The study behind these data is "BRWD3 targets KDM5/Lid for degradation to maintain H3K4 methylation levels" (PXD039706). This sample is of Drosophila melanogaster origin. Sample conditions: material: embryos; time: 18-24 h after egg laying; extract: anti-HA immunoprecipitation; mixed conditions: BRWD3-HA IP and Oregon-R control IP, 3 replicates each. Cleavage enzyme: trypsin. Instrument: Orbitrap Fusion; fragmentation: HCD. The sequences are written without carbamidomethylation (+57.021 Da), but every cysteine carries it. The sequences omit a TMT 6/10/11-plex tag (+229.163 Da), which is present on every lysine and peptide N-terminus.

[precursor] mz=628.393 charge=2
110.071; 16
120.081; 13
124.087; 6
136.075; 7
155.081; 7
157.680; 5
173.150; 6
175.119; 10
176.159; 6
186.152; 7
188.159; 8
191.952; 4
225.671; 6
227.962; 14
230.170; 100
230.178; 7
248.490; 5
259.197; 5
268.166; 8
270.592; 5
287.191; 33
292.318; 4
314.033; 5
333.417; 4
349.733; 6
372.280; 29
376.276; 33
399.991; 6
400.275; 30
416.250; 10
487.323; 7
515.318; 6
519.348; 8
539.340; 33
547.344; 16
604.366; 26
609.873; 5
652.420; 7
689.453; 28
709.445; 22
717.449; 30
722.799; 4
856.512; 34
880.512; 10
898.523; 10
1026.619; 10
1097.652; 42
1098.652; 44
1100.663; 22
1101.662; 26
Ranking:
* GLFGLYK: moderate
* GIFGLYK: very weak
The sequence fits with Ile and with Leu.
Peak identities for the leading candidate:
110.071; 16 ?
120.081; 13 imm(F)
124.087; 6 ?
136.075; 7 imm(Y)
155.081; 7 ?
157.680; 5 ?
173.150; 6 ?
175.119; 10 ?
176.159; 6 ?
186.152; 7 ?
188.159; 8 ?
191.952; 4 ?
225.671; 6 ?
227.962; 14 ?
230.170; 100 cleaved tag
230.178; 7 ?
248.490; 5 ?
259.197; 5 a1
268.166; 8 ?
270.592; 5 ?
287.191; 33 b1
292.318; 4 ?
314.033; 5 ?
333.417; 4 ?
349.733; 6 ?
372.280; 29 a2
376.276; 33 y1
399.991; 6 ?
400.275; 30 b2
416.250; 10 ?
487.323; 7 ?
515.318; 6 ?
519.348; 8 a3
539.340; 33 y2
547.344; 16 b3
604.366; 26 b4
609.873; 5 ?
652.420; 7 y3
689.453; 28 a5
709.445; 22 y4
717.449; 30 b5
722.799; 4 ?
856.512; 34 y5
880.512; 10 b6
898.523; 10 ?
1026.619; 10 ?
1097.652; 42 ?
1098.652; 44 ?
1100.663; 22 ?
1101.662; 26 ?